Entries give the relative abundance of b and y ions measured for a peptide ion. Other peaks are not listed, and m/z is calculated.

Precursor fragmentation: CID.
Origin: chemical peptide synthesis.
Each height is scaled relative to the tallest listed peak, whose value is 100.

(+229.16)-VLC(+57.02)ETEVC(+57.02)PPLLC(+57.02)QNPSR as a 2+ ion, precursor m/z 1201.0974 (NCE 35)
359.204,2% = y3
442.323,12% = b2
473.247,3% = y4
601.305,3% = y5
602.353,10% = b3
731.396,23% = b4
761.336,18% = y6
832.444,17% = b5
874.420,16% = y7
900.424,2% = y15(2+)
961.486,67% = b6
987.504,3% = y8
1036.982,1% = y17(2+)
1060.555,74% = b7
1084.557,13% = y9
1181.609,100% = y10
1220.585,56% = b8
1317.638,4% = b9
1341.640,79% = y11
1440.709,32% = y12
1527.775,8% = b11
1569.751,15% = y13
1640.859,9% = b12
1670.799,24% = y14
1799.841,11% = y15
1800.890,8% = b13
1928.948,2% = b14
1959.872,13% = y16

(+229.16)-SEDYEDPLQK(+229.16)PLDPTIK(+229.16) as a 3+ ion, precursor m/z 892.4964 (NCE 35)
376.276,8% = y1
446.245,3% = b2
489.360,3% = y2
561.272,19% = b3
590.407,1% = y3
685.445,6% = y8(2+)
687.460,100% = y4
724.335,2% = b4
749.474,4% = y9(2+)
802.487,4% = y5
832.433,22% = b10(2+)
853.378,6% = b5
854.542,76% = y11(2+)
912.056,2% = y12(2+)
915.571,1% = y6
937.501,5% = b12(2+)
968.405,75% = b6
976.577,1% = y13(2+)
995.014,79% = b13(2+)
1012.624,17% = y7
1058.109,16% = y14(2+)
1094.065,1% = b15(2+)
1115.622,2% = y15(2+)
1150.607,3% = b16(2+)
1178.542,2% = b8
1180.144,2% = y16(2+)
1306.600,3% = b9
1989.022,2% = b13

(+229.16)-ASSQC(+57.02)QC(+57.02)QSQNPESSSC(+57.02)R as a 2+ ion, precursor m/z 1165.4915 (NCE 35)
388.239,5% = b2
422.182,5% = y3
475.271,6% = b3
509.214,8% = y4
576.241,1% = y10(2+)
596.246,43% = y5
603.330,14% = b4
725.288,5% = y6
763.361,14% = b5
822.341,100% = y7
864.330,3% = y14(2+)
891.419,23% = b6
936.384,40% = y8
1015.391,1% = y17(2+)
1051.450,16% = b7
1064.443,14% = y9
1151.475,18% = y10
1179.508,25% = b8
1266.540,16% = b9
1279.533,13% = y11
1394.599,36% = b10
1439.564,21% = y12
1508.642,83% = b11
1567.622,9% = y13
1605.695,1% = b12
1727.653,14% = y14
1734.737,22% = b13
1821.769,7% = b14
1855.712,4% = y15
1908.801,3% = b15
1942.744,8% = y16
1995.833,2% = b16

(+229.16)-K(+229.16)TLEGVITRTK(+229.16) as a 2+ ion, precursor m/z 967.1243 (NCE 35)
376.276,26% = y1
477.323,11% = y2
502.327,10% = y7(2+)
543.850,4% = b6(2+)
587.428,26% = b1
633.424,2% = y3
650.916,2% = b8(2+)
673.914,13% = y10(2+)
688.476,9% = b2
728.966,14% = b9(2+)
734.472,12% = y4
779.490,22% = b10(2+)
801.560,25% = b3
847.556,13% = y5
930.602,94% = b4
946.625,28% = y6
987.624,16% = b5
1003.646,100% = y7
1086.692,12% = b6
1132.689,10% = y8
1199.776,14% = b7
1245.773,21% = y9
1300.824,9% = b8
1346.820,73% = y10
1456.925,2% = b9
1557.973,12% = b10

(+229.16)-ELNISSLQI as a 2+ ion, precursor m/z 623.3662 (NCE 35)
260.160,27% = y2
373.245,7% = y3
460.277,5% = y4
472.297,5% = b2
547.309,14% = y5
586.340,11% = b3
660.393,5% = y6
699.424,34% = b4
774.436,2% = y7
786.456,30% = b5
873.488,64% = b6
986.572,100% = b7
1114.631,5% = b8

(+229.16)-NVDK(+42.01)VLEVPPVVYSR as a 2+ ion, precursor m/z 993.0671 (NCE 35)
344.213,7% = b1
425.214,2% = y3
443.282,7% = b2
458.766,2% = y8(2+)
524.283,3% = y4
558.308,39% = b3
720.404,6% = y6
728.414,29% = b4
731.429,3% = b11(2+)
817.457,100% = y7
821.464,1% = y14(2+)
827.482,34% = b5
862.495,3% = b13(2+)
906.011,1% = b14(2+)
916.525,33% = y8
940.567,23% = b6
1045.568,19% = y9
1069.609,57% = b7
1158.652,34% = y10
1168.677,59% = b8
1257.720,15% = y11
1265.730,1% = b9
1427.826,34% = y12
1542.853,10% = y13
1641.921,5% = y14
1811.015,2% = b14

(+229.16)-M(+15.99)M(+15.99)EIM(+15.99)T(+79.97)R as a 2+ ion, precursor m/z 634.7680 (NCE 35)
308.630,1% = y4(2+)
356.133,16% = y2
373.151,4% = y5(2+)
377.206,18% = b1
446.669,3% = y6(2+)
503.168,22% = y3
524.241,16% = b2
616.252,100% = y4
653.284,74% = b3
745.295,9% = y5
766.368,36% = b4
892.330,14% = y6
913.403,34% = b5
1094.417,5% = b6

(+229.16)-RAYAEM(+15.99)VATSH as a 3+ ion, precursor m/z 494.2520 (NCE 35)
156.077,23% = y1
243.109,9% = y2
410.729,18% = b5(2+)
415.194,5% = y4
457.308,5% = b2
484.247,14% = b6(2+)
533.781,18% = b7(2+)
569.300,41% = b8(2+)
620.372,68% = b3
661.297,5% = y6
663.340,100% = b10(2+)

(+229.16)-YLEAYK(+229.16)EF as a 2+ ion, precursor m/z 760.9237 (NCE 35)
295.129,1% = y2
393.234,24% = b1
408.229,1% = y4(2+)
443.747,2% = y5(2+)
506.318,17% = b2
508.269,3% = y6(2+)
613.863,35% = b6(2+)
635.360,38% = b3
652.387,15% = y3
678.384,100% = b7(2+)
706.397,18% = b4
815.450,19% = y4
869.461,11% = b5
886.487,39% = y5
1015.530,24% = y6
1128.614,29% = y7

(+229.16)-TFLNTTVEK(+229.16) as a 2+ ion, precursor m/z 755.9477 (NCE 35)
331.218,42% = b1
376.276,90% = y1
478.286,63% = b2
505.318,59% = y2
590.842,6% = y8(2+)
591.370,72% = b3
604.387,50% = y3
705.413,94% = b4
806.461,87% = b5
907.509,39% = b6
920.525,100% = y6
1006.577,35% = b7
1033.609,53% = y7
1135.620,59% = b8
1180.677,49% = y8

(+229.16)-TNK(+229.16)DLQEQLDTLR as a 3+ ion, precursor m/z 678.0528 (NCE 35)
331.218,1% = b1
389.251,31% = y3
401.763,4% = b3(2+)
445.261,1% = b2
459.276,52% = b4(2+)
504.278,2% = y4
515.818,10% = b5(2+)
579.848,20% = b6(2+)
617.362,3% = y5
644.369,22% = b7(2+)
708.398,24% = b8(2+)
745.420,9% = y6
764.940,12% = b9(2+)
794.449,1% = y11(2+)
822.454,100% = b10(2+)
851.470,9% = y12(2+)
872.978,12% = b11(2+)
874.463,7% = y7
917.546,4% = b4
929.520,14% = b12(2+)
1002.521,4% = y8
1030.630,1% = b5
1115.605,19% = y9
1230.632,2% = y10